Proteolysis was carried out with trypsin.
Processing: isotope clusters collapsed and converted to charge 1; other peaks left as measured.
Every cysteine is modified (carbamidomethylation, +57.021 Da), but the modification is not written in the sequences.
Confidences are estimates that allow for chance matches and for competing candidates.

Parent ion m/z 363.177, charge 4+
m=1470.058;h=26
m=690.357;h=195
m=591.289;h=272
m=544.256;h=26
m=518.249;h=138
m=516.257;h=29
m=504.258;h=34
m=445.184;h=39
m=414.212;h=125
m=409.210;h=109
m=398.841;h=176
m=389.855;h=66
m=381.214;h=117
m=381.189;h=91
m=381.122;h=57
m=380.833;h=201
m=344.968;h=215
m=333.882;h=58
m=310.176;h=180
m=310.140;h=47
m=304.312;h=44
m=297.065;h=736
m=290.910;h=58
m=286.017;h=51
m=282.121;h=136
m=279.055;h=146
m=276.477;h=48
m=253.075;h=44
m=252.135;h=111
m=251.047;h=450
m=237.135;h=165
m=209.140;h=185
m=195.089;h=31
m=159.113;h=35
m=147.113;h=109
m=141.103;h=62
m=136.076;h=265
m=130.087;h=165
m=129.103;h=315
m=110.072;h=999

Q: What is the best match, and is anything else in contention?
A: KES(ph)VVHVSGHYK [99%]

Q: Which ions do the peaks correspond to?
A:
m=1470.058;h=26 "?"
m=690.357;h=195 "y6"
m=591.289;h=272 "y5"
m=544.256;h=26 "?"
m=518.249;h=138 "?"
m=516.257;h=29 "?"
m=504.258;h=34 "y4"
m=445.184;h=39 "internal SGHY"
m=414.212;h=125 "y7++"
m=409.210;h=109 "?"
m=398.841;h=176 "?"
m=389.855;h=66 "?"
m=381.214;h=117 "?"
m=381.189;h=91 "internal HVSG"
m=381.122;h=57 "?"
m=380.833;h=201 "?"
m=344.968;h=215 "?"
m=333.882;h=58 "?"
m=310.176;h=180 "y2"
m=310.140;h=47 "?"
m=304.312;h=44 "?"
m=297.065;h=736 "?"
m=290.910;h=58 "?"
m=286.017;h=51 "?"
m=282.121;h=136 "internal SGH"
m=279.055;h=146 "?"
m=276.477;h=48 "y7+++"
m=253.075;h=44 "?"
m=252.135;h=111 "?"
m=251.047;h=450 "?"
m=237.135;h=165 "?"
m=209.140;h=185 "?"
m=195.089;h=31 "?"
m=159.113;h=35 "?"
m=147.113;h=109 "y1"
m=141.103;h=62 "?"
m=136.076;h=265 "immonium Y"
m=130.087;h=165 "y1-NH3"
m=129.103;h=315 "y1-H2O"
m=110.072;h=999 "immonium H"

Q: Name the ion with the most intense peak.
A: The peak at m/z 110.072 comes from immonium H, that is, the immonium ion of histidine.